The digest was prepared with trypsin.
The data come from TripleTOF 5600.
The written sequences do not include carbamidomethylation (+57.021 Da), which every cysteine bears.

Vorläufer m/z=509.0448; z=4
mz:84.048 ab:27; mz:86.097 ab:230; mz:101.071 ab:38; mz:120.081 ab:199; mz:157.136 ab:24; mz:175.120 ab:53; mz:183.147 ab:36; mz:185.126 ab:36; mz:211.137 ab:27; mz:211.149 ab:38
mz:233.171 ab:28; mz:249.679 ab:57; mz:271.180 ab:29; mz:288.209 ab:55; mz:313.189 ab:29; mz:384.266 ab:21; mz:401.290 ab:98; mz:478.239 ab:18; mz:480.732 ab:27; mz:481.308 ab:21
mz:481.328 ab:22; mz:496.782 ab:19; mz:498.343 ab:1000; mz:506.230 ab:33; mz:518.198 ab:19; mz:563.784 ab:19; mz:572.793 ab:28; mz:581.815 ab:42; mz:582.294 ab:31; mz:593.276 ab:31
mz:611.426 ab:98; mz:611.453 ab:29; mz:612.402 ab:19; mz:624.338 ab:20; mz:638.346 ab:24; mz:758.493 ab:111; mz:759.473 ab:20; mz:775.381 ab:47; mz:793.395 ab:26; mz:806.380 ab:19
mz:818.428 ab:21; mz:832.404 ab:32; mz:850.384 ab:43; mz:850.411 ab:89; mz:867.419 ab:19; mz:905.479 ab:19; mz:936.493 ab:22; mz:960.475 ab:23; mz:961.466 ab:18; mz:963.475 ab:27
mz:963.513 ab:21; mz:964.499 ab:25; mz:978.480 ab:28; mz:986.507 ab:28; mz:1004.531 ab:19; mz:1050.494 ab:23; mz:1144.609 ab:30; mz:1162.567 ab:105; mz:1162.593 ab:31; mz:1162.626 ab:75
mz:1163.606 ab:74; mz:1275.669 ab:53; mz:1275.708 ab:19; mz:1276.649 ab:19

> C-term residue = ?
R, arginine.

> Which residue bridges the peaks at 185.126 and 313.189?
Subtraction gives 128.063, which matches the residue mass of glutamine (Q) (128.059).

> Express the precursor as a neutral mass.
In daltons, 2032.150, from (m/z − 1.00728) × 4.

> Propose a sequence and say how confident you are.
IAQPGDHVSVTGIFLPILR 0.99

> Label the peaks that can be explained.
  175.120 y1+
  288.209 y2+
  401.290 y3+
  498.343 y4+
  249.679 y4++
  611.426 y5+
  758.493 y6+
  185.126 b2+
  313.189 b3+
  582.294 b6+
  818.428 b8+
  1004.531 b10+
  1162.593 b12+
  1275.669 b13+
  638.346 b13++
  271.180 y2-NH3+
  384.266 y3-NH3+
  481.308 y4-NH3+
  986.507 b10-H2O+
  572.793 b12-H2O++
  157.136 a2+
  593.276 internal-PGDHVS
  86.097 Imm-L/I
  101.071 Imm-Q
  120.081 Imm-F

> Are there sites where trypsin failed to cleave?
None present.

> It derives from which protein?
DNA replication licensing factor MCM7 (MCM7, P33993), residues 264 to 282.

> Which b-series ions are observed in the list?
b2, b3, b6, b8, b10, b12 and b13.

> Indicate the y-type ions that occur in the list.
y1, y2, y3, y4, y5 and y6.